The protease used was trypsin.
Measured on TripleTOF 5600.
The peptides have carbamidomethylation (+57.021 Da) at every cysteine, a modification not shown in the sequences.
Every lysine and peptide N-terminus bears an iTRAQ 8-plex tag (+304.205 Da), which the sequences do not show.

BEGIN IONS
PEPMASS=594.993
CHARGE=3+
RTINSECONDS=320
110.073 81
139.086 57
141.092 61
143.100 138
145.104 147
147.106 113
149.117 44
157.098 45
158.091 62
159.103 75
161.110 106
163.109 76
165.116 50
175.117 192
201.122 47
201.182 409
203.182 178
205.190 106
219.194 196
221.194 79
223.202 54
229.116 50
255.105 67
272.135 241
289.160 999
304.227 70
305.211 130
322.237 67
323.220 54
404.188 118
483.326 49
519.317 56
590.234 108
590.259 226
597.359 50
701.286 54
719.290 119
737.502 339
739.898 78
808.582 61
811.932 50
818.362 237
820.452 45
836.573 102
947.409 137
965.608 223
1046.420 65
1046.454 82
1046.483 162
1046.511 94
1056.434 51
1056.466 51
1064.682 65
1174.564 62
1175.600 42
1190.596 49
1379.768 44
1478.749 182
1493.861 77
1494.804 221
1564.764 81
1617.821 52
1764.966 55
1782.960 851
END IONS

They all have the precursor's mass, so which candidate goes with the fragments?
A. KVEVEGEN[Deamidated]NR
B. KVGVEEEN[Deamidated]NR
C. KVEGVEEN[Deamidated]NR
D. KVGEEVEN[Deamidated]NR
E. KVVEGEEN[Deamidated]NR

A, namely KVEVEGEN[Deamidated]NR. In terms of matched b and y ions, the counts are 14 for A, 8 for B, 10 for C, 8 for D and 10 for E.

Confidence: 99%
Identified fragments: {"y2": 289.160, "precursor": 1782.960, "b1": 737.502, "y2-NH3": 272.135, "y7": 818.362, "y5": 590.259, "b3": 965.608, "b8": 1494.804, "y1": 175.117, "y9": 1046.483, "y8": 947.409, "cleaved tag": 305.211, "y6": 719.290, "y3": 404.188, "b2": 836.573, "b4": 1064.682, "y1-NH3": 158.091, "a2": 808.582, "y6-H2O": 701.286, "b5++": 597.359, "internal VE": 229.116, "internal VE-CO": 201.122, "b7": 1379.768}